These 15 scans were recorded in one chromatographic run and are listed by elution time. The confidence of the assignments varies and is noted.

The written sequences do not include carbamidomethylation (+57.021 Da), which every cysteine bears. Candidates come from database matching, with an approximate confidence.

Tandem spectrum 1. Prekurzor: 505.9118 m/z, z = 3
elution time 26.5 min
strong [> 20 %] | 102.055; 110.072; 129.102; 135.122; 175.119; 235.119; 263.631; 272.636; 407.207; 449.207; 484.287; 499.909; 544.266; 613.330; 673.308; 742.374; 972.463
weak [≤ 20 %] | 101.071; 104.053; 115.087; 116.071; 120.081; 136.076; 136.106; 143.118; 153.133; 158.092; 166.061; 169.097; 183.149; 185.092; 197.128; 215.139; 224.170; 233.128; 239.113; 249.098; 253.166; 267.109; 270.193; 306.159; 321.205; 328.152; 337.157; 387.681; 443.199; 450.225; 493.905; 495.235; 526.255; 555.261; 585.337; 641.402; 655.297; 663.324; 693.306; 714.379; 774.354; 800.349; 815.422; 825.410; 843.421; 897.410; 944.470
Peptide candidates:
1. LRVDEETEHTMR [almost certain, 99%]
Calculated monoisotopic mass: 1514.7147 Da
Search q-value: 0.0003
Protein: Collagen alpha-1(XII) chain (Col12a1, Q60847)
Neutral mass: 1514.714 Da
Peak labels: 102.055 imm(E); 104.053 imm(M); 110.072 imm(H); 158.092 y1-17; 175.119 y1; 239.113 HT internal; 249.098 EH-18 internal; 253.166 b2-17; 263.631 y4-18^2+; 267.109 EH internal; 270.193 b2; 272.636 y4^2+; 306.159 y2; 328.152 y5-18^2+; 337.157 y5^2+; 387.681 y6^2+; 407.207 y3; 443.199 y7-18^2+; 484.287 b4; 499.909 precursor-18^3+; 526.255 y4-18; 544.266 y4; 555.261 b9^2+; 585.337 a5; 613.330 b5; 655.297 y5-18; 673.308 y5; 693.306 y11-17^2+; 714.379 a6; 742.374 b6; 774.354 y6; 815.422 a7; 825.410 b7-18; 843.421 b7; 944.470 a8; 972.463 b8

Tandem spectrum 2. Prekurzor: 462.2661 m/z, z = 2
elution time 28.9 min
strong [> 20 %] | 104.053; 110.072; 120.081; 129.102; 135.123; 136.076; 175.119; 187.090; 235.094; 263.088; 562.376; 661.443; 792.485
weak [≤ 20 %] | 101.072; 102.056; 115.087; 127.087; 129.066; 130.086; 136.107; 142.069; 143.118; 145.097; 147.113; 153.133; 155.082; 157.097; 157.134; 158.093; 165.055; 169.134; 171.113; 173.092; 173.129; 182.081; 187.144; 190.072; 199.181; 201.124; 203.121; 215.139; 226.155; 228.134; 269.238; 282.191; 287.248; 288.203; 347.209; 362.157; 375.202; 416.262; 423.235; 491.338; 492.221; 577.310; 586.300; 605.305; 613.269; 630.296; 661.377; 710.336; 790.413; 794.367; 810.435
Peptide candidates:
1. MMVAGFK(+6)K(+6) [almost certain, 99%]
Calculated monoisotopic mass: 922.5171 Da
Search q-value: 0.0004
Protein: Heterogeneous nuclear ribonucleoprotein U (Hnrnpu, Q8VEK3)
Neutral mass: 922.518 Da
Peak labels: 104.053 imm(M); 120.081 imm(F); 135.123 y1-18; 136.107 y1-17; 153.133 y1; 228.134 VAG internal; 235.094 a2; 263.088 b2; 269.238 y2-18; 287.248 y2; 362.157 b3; 375.202 VAGF internal; 491.338 y4; 562.376 y5; 661.443 y6; 792.485 y7

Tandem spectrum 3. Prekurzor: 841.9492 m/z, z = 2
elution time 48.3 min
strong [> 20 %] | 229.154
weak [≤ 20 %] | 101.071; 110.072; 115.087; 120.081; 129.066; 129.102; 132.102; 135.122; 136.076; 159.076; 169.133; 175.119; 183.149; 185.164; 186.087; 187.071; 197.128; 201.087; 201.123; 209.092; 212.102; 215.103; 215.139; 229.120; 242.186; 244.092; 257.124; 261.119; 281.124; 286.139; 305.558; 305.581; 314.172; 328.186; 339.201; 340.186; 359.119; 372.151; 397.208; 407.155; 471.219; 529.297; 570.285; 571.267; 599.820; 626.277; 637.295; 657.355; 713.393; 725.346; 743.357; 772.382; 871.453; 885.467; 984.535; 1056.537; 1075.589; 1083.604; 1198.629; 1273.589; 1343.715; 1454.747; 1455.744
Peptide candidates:
1. IKTADQDLVVDAGQPL [almost certain, 99%]
Calculated monoisotopic mass: 1681.8887 Da
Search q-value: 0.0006
Protein: Titin (Ttn, A2ASS6)
Neutral mass: 1681.884 Da
Peak labels: 101.071 imm(Q); 129.066 AG internal; 132.102 y1; 159.076 AD-28 internal; 186.087 GQ internal; 187.071 AD internal; 201.123 DL-28 internal; 215.103 VD internal; 229.120 DL internal; 229.154 y2; 242.186 b2; 244.092 DQ internal; 257.124 AGQ internal; 286.139 VDA internal; 314.172 VVD internal; 328.186 DLV internal; 339.201 y3-18; 340.186 y3-17; 359.119 DQD internal; 372.151 DAGQ internal; 397.208 y4-17; 529.297 b5; 599.820 b11^2+; 657.355 b6; 772.382 b7; 885.467 b8; 984.535 b9; 1083.604 b10; 1198.629 b11; 1454.747 b14; 1455.744 b14 13C

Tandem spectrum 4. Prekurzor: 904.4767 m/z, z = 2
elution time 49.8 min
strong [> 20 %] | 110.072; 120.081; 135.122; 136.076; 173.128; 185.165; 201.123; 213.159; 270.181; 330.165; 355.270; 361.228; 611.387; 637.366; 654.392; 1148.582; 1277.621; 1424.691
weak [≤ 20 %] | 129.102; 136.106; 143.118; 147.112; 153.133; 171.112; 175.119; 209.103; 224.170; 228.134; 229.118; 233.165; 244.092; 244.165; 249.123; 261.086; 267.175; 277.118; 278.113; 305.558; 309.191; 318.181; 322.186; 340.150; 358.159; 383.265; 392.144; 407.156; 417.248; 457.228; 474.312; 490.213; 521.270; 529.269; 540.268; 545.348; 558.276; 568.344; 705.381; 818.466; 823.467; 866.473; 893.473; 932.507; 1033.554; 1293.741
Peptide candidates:
1. TVELDVADVPDPPR(cit)GVK [about even, 40%]
Neutral mass: 1806.939 Da
Peak labels: 129.102 y1-18; 147.112 y1; 173.128 a2; 201.123 b2; 330.165 b3; 540.268 b5-18; 558.276 b5; 637.366 y6-17; 654.392 y6; 866.473 y8

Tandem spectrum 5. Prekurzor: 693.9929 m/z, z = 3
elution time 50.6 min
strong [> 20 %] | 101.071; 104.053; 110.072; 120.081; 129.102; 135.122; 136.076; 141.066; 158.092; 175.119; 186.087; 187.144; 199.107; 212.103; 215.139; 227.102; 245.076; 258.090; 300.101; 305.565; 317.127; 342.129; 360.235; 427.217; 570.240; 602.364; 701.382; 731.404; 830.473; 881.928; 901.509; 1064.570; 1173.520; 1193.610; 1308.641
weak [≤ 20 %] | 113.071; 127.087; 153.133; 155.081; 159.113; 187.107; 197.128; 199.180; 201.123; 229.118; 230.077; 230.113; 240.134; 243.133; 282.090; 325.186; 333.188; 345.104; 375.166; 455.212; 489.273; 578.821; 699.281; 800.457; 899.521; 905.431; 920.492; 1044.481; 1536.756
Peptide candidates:
1. NAMPEDIDEYAVEIEGKR selected as M+1 [almost certain, 99%]
Calculated monoisotopic mass: 2077.9626 Da
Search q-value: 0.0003
Protein: Titin (Ttn, A2ASS6)
Neutral mass: 2078.957 Da (M+1 peak)
Peak labels: 104.053 imm(M); 136.076 imm(Y); 158.092 a2; 175.119 y1; 186.087 b2; 199.107 PE-28 internal; 201.123 DI-28 internal; 215.139 EI-28 internal; 227.102 PE internal; 229.118 DI internal; 243.133 EI internal; 245.076 ED internal; 300.101 b3-17; 317.127 b3; 342.129 PED internal; 360.235 y3; 455.212 PEDI internal; 489.273 y4; 570.240 PEDID internal; 602.364 y5; 699.281 PEDIDE internal; 731.404 y6; 830.473 y7; 881.928 y15^2+; 901.509 y8; 1064.570 y9; 1193.610 y10; 1308.641 y11; 1536.756 y13

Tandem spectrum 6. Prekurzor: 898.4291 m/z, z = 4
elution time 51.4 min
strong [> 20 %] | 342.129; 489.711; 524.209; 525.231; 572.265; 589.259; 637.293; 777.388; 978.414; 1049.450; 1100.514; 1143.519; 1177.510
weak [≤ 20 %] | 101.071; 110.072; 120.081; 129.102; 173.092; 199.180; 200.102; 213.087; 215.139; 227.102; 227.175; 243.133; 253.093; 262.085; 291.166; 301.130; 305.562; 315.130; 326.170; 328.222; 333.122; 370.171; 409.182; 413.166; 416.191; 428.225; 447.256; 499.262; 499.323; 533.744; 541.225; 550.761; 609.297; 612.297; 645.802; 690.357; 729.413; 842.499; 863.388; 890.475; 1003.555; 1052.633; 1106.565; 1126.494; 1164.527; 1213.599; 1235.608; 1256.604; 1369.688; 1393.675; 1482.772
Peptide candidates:
1. DGVHDIPEDAQLETAEN(deam)SSVIIIPECTRAHSGK selected as M+1 [more likely than not, 70%]
2. DGVHDIPEDAQLETAENSSVIIIPECTRAHSGK selected as M+2 [less likely, 20%]
Protein: Titin (Ttn, A2ASS6)
Neutral mass: 3589.687 Da (M+1 peak)
Peak labels (top candidate): 101.071 imm(Q); 110.072 imm(H); 129.102 y1-18; 173.092 TA internal; 199.180 II-28 internal; 200.102 AQ internal; 215.139 LE-28 internal; 227.102 PE internal; 227.175 II internal; 243.133 LE internal; 253.093 HD internal; 262.085 CT internal; 291.166 y3; 315.130 DAQ internal; 326.170 DIP internal; 342.129 PED internal; 409.182 b4; 413.166 PEDA internal; 428.225 y4; 489.711 b9^2+; 499.262 y5; 524.209 b5; 525.231 b10^2+; 541.225 PEDAQ internal; 589.259 b11^2+; 609.297 a6; 637.293 b6; 645.802 b12^2+; 863.388 b8; 978.414 b9; 1049.450 b10; 1100.514 b30^3+; 1177.510 b11

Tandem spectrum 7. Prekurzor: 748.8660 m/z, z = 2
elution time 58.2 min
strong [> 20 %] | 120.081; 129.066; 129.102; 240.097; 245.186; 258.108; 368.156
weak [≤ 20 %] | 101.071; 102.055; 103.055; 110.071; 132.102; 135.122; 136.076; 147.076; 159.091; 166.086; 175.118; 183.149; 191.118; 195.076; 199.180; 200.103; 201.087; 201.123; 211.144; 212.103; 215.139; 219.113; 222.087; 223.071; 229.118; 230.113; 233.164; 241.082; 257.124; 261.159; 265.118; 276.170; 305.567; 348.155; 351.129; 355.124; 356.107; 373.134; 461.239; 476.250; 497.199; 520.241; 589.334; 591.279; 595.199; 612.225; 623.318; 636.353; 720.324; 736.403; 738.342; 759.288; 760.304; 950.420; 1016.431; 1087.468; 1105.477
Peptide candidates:
1. EQQEDFKEAFLL [more likely than not, 80%]
Neutral mass: 1495.717 Da
Peak labels: 101.071 imm(Q); 102.055 a1; 120.081 imm(F); 132.102 y1; 191.118 AF-28 internal; 201.087 EA internal; 219.113 AF internal; 230.113 a2; 233.164 FL-28 internal; 240.097 b2-18; 241.082 b2-17; 245.186 y2; 257.124 QQ internal; 258.108 b2; 261.159 FL internal; 276.170 FK internal; 348.155 EAF internal; 355.124 QED-18 internal; 368.156 b3-18; 373.134 QED internal; 461.239 EAFL internal; 476.250 FKEA internal; 497.199 b4-18; 520.241 EDFK internal; 612.225 b5-18; 759.288 b6-18; 1016.431 b8-18; 1087.468 b9-18; 1105.477 b9

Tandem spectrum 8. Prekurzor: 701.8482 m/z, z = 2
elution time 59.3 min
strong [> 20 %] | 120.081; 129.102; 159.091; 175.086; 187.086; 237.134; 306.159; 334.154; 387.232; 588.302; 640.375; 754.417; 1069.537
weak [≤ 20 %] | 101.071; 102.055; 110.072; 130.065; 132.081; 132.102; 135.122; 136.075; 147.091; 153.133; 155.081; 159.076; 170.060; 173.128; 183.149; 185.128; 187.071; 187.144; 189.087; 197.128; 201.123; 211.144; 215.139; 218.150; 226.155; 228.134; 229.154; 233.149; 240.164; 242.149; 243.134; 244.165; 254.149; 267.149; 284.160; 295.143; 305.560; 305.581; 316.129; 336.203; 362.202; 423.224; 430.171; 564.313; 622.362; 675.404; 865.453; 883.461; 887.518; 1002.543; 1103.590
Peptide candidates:
1. FWWENPGVFSK(+6) [almost certain, 99%]
Calculated monoisotopic mass: 1401.6813 Da
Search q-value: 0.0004
Protein: Myeloperoxidase (Mpo, P11247)
Neutral mass: 1401.682 Da
Peak labels: 102.055 imm(E); 120.081 imm(F); 135.122 y1-18; 153.133 y1; 155.081 PG internal; 159.091 imm(W); 240.164 y2; 254.149 PGV internal; 306.159 a2; 316.129 WE internal; 334.154 b2; 387.232 y3; 430.171 WEN internal; 622.362 y6-18; 640.375 y6; 754.417 y7; 865.453 y8-18; 883.461 y8; 1069.537 y9

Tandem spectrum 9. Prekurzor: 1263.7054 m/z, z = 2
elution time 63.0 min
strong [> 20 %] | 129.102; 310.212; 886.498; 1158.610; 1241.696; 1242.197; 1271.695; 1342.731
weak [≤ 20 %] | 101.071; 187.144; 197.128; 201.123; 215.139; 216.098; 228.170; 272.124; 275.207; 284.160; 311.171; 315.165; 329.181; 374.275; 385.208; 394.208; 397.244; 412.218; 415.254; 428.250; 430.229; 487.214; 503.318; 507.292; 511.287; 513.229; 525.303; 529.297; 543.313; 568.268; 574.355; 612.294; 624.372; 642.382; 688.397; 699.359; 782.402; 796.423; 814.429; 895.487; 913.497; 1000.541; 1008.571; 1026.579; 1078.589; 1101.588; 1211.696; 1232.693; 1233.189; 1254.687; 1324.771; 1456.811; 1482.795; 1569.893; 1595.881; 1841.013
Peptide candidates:
1. ITLSQVGDVLRALGTNPTNAEVKK selected as M+2 [almost certain, 99%]
Calculated monoisotopic mass: 2523.4021 Da
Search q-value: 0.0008
Protein: Myosin light chain 1/3, skeletal muscle isoform (Myl1, P05977)
Neutral mass: 2525.396 Da (M+2 peak)
Peak labels: 101.071 imm(Q); 129.102 y1-18; 187.144 a2; 197.128 b2-18; 201.123 LS internal; 215.139 b2; 216.098 SQ internal; 228.170 VK internal; 272.124 VGD internal; 275.207 y2; 310.212 b3-18; 311.171 LSQ-18 internal; 315.165 SQV internal; 329.181 LSQ internal; 374.275 y3; 385.208 GDVL internal; 397.244 b4-18; 415.254 b4; 428.250 LSQV internal; 430.229 TLSQ internal; 503.318 y4; 513.229 PTNAE internal; 525.303 b5-18; 543.313 b5; 574.355 y5; 612.294 PTNAEV internal; 624.372 b6-18; 642.382 b6; 688.397 y6; 796.423 b8-18; 814.429 b8; 886.498 y8; 895.487 b9-18; 913.497 b9; 1000.541 y9; 1008.571 b10-18; 1026.579 b10; 1101.588 y10; 1158.610 y11; 1271.695 y12; 1342.731 y13

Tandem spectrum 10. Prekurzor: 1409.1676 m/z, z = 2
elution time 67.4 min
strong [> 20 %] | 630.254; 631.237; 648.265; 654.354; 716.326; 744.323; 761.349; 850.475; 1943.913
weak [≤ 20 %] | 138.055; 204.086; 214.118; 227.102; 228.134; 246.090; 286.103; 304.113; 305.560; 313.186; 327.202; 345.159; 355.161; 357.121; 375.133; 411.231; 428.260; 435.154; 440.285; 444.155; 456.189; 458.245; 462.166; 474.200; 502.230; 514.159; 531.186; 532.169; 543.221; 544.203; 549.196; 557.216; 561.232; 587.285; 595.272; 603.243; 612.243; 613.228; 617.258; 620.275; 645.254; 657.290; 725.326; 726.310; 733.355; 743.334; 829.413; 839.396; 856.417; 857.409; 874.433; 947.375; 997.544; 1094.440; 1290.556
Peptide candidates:
1. SSEMNVLIPTEGGDFNEFPVPEQFK(+6) [highly likely, 90%]
Calculated monoisotopic mass: 2816.3310 Da
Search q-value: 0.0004
Protein: Adenylyl cyclase-associated protein 1 (Cap1, P40124)
Neutral mass: 2816.321 Da
Peak labels: 214.118 NV internal; 227.102 PE internal; 246.090 MN internal; 286.103 b3-18; 304.113 b3; 327.202 NVL internal; 345.159 MNV internal; 355.161 PEQ internal; 357.121 EMN-18 internal; 375.133 EMN internal; 411.231 y3-17; 428.260 y3; 435.154 b4; 440.285 NVLI internal; 458.245 MNVL internal; 462.166 SEMN internal; 474.200 EMNV internal; 502.230 PEQF internal; 531.186 b5-18; 532.169 b5-17; 549.196 b5; 557.216 PTEGGD internal; 630.254 b6-18; 631.237 b6-17; 648.265 b6; 654.354 y5; 733.355 a7; 743.334 b7-18; 744.323 b7-17; 761.349 b7; 850.475 y7; 856.417 b8-18; 857.409 b8-17; 874.433 b8; 997.544 y8; 1943.913 y17

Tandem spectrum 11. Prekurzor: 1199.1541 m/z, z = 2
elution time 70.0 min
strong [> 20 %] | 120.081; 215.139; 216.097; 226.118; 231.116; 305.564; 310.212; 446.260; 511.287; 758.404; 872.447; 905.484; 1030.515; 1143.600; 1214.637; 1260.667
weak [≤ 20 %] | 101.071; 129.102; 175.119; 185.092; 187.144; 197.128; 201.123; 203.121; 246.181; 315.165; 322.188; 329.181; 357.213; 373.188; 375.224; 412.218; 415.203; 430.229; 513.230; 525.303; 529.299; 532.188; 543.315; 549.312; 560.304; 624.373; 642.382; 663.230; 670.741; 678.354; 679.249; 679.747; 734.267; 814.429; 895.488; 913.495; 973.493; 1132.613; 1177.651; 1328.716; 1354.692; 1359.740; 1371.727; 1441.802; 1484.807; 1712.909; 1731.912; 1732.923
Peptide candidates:
1. ITLSQVGDVLRALGTNPTNAEVK selected as M+1 [about even, 55%]
2. ITLSQVGDVLRALGTN(deam)PTNAEVK [less likely, 30%]
Protein: Myosin light chain 1/3, skeletal muscle isoform (Myl1, P05977)
Neutral mass: 2396.294 Da (M+1 peak)
Peak labels (top candidate): 101.071 imm(Q); 129.102 y1-18; 187.144 a2; 197.128 b2-18; 201.123 LS internal; 215.139 b2; 216.097 SQ internal; 246.181 y2; 310.212 b3-18; 315.165 SQV internal; 329.181 LSQ internal; 357.213 y3-18; 375.224 y3; 430.229 TLSQ internal; 446.260 y4; 513.230 PTNAE internal; 525.303 b5-18; 543.315 b5; 560.304 y5; 624.373 b6-18; 642.382 b6; 758.404 y7; 814.429 b8; 872.447 y8; 895.488 b9-18; 913.495 b9; 973.493 y9; 1030.515 y10; 1143.600 y11; 1214.637 y12

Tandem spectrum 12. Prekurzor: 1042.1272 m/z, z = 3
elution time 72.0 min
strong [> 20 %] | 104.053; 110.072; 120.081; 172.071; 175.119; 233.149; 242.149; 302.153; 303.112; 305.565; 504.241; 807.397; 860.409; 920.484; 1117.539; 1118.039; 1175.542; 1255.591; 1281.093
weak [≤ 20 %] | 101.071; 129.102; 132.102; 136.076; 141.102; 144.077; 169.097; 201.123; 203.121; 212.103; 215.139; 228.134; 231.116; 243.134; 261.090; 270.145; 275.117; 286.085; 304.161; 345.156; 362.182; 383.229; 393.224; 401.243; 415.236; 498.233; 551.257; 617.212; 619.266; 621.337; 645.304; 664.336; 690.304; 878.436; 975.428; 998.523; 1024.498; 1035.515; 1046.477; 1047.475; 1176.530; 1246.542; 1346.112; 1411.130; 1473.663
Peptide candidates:
1. NGMMEPDDFRACLISMGYDLGEVEFAR selected as M+1 [highly likely, 90%]
Calculated monoisotopic mass: 3122.3606 Da
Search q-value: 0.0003
Protein: Alpha-actinin-3 (Actn3, O88990)
Neutral mass: 3123.360 Da (M+1 peak)
Peak labels: 104.053 imm(M); 120.081 imm(F); 136.076 imm(Y); 144.077 a2; 172.071 b2; 175.119 y1; 201.123 IS internal; 261.090 ME internal; 275.117 a3; 286.085 b3-17; 303.112 b3; 345.156 ACL internal; 393.224 y3; 621.337 y5; 807.397 y7; 920.484 y8; 1035.515 y9; 1117.539 y19^2+; 1118.039 y19^2+ 13C; 1255.591 y11; 1281.093 y22^2+; 1411.130 y24^2+; 1473.663 y13

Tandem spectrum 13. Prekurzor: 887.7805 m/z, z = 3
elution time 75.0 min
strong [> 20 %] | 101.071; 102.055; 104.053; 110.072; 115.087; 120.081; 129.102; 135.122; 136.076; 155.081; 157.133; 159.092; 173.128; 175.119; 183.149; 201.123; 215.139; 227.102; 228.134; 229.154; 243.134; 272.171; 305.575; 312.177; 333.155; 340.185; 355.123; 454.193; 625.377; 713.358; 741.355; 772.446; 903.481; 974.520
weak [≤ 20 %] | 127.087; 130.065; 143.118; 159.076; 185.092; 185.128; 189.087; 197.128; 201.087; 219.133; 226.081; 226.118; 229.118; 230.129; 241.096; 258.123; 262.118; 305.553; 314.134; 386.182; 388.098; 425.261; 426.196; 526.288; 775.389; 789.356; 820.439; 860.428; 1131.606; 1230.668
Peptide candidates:
1. WAQEDFVQ(deam)SPELVRAMFSLLHR selected as M+1 [more likely than not, 65%]
2. WAQEDFVQSPELVRAMFSLLHR selected as M+2 [less likely, 15%]
3. WAQ(deam)EDFVQSPELVRAMFSLLHR selected as M+1 [less likely, 5%]
Protein: Ryanodine receptor 1 (Ryr1, E9PZQ0)
Neutral mass: 2660.320 Da (M+1 peak)
Peak labels (top candidate): 101.071 imm(Q); 102.055 imm(E); 104.053 imm(M); 110.072 imm(H); 120.081 imm(F); 159.092 imm(W); 175.119 y1; 230.129 a2; 258.123 b2; 312.177 y2; 314.134 Q(deam)SP internal; 340.185 PEL internal; 386.182 b3; 425.261 y3; 625.377 y5; 772.446 y6; 903.481 y7; 974.520 y8

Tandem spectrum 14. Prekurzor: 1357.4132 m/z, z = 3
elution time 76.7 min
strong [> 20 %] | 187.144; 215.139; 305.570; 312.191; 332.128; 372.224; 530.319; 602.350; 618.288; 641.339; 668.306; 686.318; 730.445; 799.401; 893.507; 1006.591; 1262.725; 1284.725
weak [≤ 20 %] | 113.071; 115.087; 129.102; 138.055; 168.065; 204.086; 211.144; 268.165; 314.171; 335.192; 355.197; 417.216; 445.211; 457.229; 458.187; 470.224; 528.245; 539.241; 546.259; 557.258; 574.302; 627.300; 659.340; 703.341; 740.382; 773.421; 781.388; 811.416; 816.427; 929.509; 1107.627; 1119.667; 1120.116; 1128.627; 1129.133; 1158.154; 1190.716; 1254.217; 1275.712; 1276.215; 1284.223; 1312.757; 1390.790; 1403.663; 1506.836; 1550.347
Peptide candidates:
1. TLRMAEILSGTETVPLTPVAQ(deam)EALREAAILYKPAVSTK selected as M+1 [highly likely, 90%]
Calculated monoisotopic mass: 4068.2181 Da
Protein: Titin (Ttn, A2ASS6)
Neutral mass: 4069.218 Da (M+1 peak)
Peak labels: 129.102 y1-18; 187.144 a2; 215.139 b2; 268.165 PVA internal; 312.191 PLT internal; 314.171 AEI internal; 332.128 MAE internal; 335.192 y3; 355.197 PAVS internal; 445.211 MAEI internal; 602.350 y6; 730.445 y7; 893.507 y8; 1006.591 y9; 1119.667 y10; 1120.116 y21-17^2+; 1128.627 y21^2+; 1129.133 y21^2+ 13C; 1190.716 y11; 1275.712 y24-17^2+; 1276.215 y24-17^2+ 13C; 1284.223 y24^2+; 1284.725 y24^2+ 13C; 1390.790 y13

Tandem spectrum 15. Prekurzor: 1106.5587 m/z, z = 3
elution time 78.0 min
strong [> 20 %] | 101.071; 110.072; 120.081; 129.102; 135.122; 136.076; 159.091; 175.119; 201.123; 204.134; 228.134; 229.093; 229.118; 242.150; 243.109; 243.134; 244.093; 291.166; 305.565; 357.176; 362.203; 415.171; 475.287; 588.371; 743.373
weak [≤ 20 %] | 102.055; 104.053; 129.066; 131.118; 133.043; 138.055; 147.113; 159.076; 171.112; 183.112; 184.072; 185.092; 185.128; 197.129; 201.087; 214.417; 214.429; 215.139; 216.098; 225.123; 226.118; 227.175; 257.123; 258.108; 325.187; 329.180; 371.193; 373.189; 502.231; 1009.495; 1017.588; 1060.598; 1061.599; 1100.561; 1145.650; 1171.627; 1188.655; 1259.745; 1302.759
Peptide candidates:
1. LQMEAGLCEEQLNQADALLQ(deam)SDIRLLASGK selected as M+2 [highly likely, 85%]
Calculated monoisotopic mass: 3314.6486 Da
Protein: Plectin (Plec, Q9QXS1)
Neutral mass: 3316.654 Da (M+2 peak)
Peak labels: 101.071 imm(Q); 102.055 imm(E); 104.053 imm(M); 129.102 y1-18; 133.043 imm(C(cam)); 147.113 y1; 204.134 y2; 216.098 ASG internal; 225.123 b2-17; 242.150 b2; 258.108 EAG internal; 291.166 y3; 329.180 LASG internal; 362.203 y4; 371.193 EQL internal; 373.189 b3; 475.287 y5; 502.231 b4; 588.371 y6; 743.373 b7; 1171.627 y11-17; 1188.655 y11

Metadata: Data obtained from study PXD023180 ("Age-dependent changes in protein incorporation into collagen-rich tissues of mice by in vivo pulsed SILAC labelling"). Derived from Mus musculus. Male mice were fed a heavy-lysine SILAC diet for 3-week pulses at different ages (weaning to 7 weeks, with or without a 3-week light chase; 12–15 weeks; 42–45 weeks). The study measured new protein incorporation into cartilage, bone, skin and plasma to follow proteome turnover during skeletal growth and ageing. Sample conditions: treatment: pulsed SILAC heavy lysine diet. Digested with trypsin. Dissociation method: HCD.